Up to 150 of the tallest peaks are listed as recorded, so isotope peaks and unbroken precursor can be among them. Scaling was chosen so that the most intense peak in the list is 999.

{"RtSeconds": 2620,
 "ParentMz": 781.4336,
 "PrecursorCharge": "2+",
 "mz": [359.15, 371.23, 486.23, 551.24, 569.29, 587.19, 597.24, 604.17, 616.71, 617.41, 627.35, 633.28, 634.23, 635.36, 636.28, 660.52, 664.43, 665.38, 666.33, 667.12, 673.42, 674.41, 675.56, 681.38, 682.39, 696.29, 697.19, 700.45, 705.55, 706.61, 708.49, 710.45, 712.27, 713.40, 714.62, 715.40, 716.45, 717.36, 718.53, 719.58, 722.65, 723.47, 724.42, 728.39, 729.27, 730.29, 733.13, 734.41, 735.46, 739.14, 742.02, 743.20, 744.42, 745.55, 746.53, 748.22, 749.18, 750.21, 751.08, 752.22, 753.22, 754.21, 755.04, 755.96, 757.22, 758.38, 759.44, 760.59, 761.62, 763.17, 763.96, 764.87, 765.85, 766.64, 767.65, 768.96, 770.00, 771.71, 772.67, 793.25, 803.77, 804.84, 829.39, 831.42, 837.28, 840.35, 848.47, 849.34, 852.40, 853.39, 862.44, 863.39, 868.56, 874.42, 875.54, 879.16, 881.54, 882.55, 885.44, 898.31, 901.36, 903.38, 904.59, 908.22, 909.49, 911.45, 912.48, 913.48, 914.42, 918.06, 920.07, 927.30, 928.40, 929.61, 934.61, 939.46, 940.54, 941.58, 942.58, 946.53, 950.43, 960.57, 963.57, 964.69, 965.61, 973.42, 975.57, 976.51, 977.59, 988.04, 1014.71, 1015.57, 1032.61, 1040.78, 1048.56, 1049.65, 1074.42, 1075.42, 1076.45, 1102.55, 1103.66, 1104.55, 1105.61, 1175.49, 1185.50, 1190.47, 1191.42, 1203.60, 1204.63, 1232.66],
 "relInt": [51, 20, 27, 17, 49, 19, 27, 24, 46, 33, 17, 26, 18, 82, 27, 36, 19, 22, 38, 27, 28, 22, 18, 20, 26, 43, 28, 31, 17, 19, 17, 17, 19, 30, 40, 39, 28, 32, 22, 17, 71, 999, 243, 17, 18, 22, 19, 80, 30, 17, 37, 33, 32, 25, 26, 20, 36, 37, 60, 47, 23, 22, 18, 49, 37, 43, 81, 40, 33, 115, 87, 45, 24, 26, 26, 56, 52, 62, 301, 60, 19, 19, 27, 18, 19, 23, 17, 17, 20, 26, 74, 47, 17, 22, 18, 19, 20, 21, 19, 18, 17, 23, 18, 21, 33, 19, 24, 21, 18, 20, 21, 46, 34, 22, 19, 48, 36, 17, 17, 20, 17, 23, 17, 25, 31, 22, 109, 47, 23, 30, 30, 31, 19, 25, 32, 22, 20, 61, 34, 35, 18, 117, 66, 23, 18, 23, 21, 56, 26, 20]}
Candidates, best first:
1. ETVKELQVYISPR (prob. 0.99)
Mods: none | Elemental formula: C70H116N18O22 | Precursor mass error: +1.0 ppm | Intensity explained: 20% | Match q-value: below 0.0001 | Measured neutral mass: 1560.853 Da | Residues whose order the peaks leave open: E1-V3, Y9-I10, S11-R13
Fragment ions: 359.15 -> y3, 569.29 -> b5-H2O, 635.36 -> y5, 636.28 -> y5 iso1, 682.39 -> b6-H2O, 700.45 -> b6, 734.41 -> y6, 735.46 -> y6 iso1, 772.67 -> prec-H2O++, 862.44 -> y7, 863.39 -> y7 iso1, 909.49 -> b8-H2O, 975.57 -> y8, 976.51 -> y8 iso1, 1104.55 -> y9, 1105.61 -> y9 iso1, 1203.60 -> b10, 1204.63 -> b10 iso1, 1232.66 -> y10

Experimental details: Organism of origin: Mus musculus. Experimental condition: material: pulmonary artery smooth muscle cells; treatment: hypoxia. Enzyme: trypsin. Source instrument: Orbitrap Fusion ETD. MS2 resolution: low (0.5 m/z tolerance).